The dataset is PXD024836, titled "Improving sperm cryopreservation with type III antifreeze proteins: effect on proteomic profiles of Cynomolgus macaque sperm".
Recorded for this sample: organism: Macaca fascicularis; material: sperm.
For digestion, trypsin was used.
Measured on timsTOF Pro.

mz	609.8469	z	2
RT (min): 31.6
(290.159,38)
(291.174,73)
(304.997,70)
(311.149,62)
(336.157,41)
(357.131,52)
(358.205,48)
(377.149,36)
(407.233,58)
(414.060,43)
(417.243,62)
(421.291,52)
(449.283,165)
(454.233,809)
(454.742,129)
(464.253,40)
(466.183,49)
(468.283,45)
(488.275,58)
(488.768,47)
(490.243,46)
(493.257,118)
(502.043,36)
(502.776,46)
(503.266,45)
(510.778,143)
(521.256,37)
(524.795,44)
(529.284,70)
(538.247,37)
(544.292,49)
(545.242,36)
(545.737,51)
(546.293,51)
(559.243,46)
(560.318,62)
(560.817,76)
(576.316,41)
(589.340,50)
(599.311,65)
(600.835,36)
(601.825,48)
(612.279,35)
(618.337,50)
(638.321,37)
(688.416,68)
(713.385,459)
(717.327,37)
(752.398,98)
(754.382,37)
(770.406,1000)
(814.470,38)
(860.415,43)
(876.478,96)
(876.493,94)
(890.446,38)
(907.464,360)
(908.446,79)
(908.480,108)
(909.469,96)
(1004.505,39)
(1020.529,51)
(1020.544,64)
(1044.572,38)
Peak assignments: 417.243 y3 +LER; 488.275 y4 +A; 713.385 y6 +PQ; 770.406 y7 +G; 907.464 y8 +H; 454.233 y8++; 1020.544 y9 +L; 510.778 y9++; 560.318 y10++ +V; 449.283 b4; 1044.572 b10; 599.311 y5-NH3; 752.398 y7-H2O; 890.446 y8-NH3; 421.291 a4; 600.835 precursor-H2O++; 407.233 internal-VLHG; 560.817 y10++ isotope
Leading candidate: VVLHGPQALER (prob. 99%)
Elemental formula: C54H91N17O15; Calculated monoisotopic mass: 1217.6881 Da; Error: -7.2 ppm; Neutral mass: 1217.679 Da